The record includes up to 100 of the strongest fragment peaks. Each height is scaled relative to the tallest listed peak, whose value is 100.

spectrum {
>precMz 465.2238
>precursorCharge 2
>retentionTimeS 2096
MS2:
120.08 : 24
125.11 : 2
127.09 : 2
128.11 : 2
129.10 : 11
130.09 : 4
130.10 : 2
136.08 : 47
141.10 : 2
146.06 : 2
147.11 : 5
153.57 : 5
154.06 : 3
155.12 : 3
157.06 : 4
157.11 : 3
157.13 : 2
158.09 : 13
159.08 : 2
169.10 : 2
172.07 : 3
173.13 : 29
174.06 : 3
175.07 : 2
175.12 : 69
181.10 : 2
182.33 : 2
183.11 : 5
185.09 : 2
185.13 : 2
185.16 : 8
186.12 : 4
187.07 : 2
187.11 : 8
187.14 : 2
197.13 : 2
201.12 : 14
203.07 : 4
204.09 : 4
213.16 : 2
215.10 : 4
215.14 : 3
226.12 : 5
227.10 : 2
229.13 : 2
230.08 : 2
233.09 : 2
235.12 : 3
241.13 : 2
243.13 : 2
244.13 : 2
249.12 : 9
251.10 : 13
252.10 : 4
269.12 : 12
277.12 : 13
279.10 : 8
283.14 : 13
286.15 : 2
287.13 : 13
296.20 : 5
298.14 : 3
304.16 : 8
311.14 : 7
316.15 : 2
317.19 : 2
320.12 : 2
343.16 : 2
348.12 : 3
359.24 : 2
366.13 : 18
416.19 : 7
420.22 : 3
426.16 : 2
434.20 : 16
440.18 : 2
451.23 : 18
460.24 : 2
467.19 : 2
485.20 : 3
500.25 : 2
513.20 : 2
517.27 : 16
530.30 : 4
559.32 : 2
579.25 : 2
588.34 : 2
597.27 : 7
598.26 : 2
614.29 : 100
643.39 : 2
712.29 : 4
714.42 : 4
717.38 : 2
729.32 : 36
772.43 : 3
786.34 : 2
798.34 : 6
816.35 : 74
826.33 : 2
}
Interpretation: ISDYFER
P(correct): 99%
Modifications: none | Observed mass: 928.433 Da | Order not shown by the fragments: none
Matched peaks:
  120.08 imm(F)
  136.08 imm(Y)
  157.11 y1-H2O
  158.09 y1-NH3
  173.13 a2
  175.07 int. SD-CO
  175.12 y1
  183.11 b2-H2O
  201.12 b2
  203.07 int. SD
  249.12 int. FE-CO
  251.10 int. DY-CO
  277.12 int. FE
  279.10 int. DY
  283.14 int. YF-CO
  286.15 y2-H2O
  287.13 y2-NH3
  298.14 b3-H2O
  304.16 y2
  311.14 int. YF
  316.15 b3
  348.12 int. SDY-H2O
  366.13 int. SDY
  434.20 y3-NH3
  440.18 int. YFE
  451.23 y3
  513.20 int. SDYF
  597.27 y4-NH3
  614.29 y4
  712.29 y5-NH3
  729.32 y5
  798.34 y6-H2O
  816.35 y6

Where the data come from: Species: Homo sapiens. Streptavidin then S-protein tandem affinity purification from NETN lysates; SDS-PAGE, Coomassie bands excised, in-gel trypsin digestion; nano RP-HPLC 5-35% acetonitrile gradient; Q Exactive HF positive mode DDA; Mascot search. Sample details: strain: HEK293T; material: cells; genotype: overexpression of SFB-tagged ASF1B; treatment: bait: SFB-ASF1B; extract: tandem affinity purification. Cleavage enzyme: trypsin. Recorded with HCD fragmentation (instrument: Q Exactive HF).